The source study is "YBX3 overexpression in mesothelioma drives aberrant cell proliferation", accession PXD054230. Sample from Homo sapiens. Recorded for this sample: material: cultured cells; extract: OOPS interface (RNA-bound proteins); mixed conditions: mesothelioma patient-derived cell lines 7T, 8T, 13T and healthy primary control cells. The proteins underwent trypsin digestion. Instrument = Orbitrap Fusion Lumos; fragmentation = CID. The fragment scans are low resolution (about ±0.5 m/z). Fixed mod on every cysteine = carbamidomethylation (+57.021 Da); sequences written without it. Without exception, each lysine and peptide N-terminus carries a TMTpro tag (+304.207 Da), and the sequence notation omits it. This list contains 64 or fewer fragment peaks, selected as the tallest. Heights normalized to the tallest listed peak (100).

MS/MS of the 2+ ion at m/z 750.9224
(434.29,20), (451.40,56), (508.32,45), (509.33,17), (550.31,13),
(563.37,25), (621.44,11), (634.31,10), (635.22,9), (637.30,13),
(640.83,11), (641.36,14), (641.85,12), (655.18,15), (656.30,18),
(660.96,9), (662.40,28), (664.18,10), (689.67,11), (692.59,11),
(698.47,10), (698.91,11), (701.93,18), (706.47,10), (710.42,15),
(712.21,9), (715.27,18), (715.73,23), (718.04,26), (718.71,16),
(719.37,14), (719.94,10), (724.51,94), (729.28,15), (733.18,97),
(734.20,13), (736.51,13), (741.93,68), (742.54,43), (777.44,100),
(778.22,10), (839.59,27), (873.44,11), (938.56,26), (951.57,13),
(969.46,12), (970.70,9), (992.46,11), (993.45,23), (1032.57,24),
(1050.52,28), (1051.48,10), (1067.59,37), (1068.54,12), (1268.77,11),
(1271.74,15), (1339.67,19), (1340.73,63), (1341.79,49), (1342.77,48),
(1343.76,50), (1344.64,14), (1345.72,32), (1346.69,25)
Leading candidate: EEVDSSVK, very high, 99%
Calculated mass: 1499.8328 Da
Bonds covered: 6 of 7
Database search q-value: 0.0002
Protein: SPATS2-like protein (SPATS2L, Q9NUQ6)
Protein's organism: Homo sapiens
Neutral mass: 1499.830 Da
Order not fixed by the main ion series: none
Fragment assignments: b4+ (777.44), y4+ (724.51), precursor-H2O++ (741.93), y1+ (451.40), y7+ (1067.59), b3+ (662.40), b7+ (1050.52), y5+ (839.59), y6+ (938.56), b2+ (563.37), b7-H2O+ (1032.57), b1+ (434.29), b6+ (951.57), y2+ (550.31), y7+ isotope (1068.54), a3+ (634.31), b7+ isotope (1051.48), y4-H2O+ (706.47)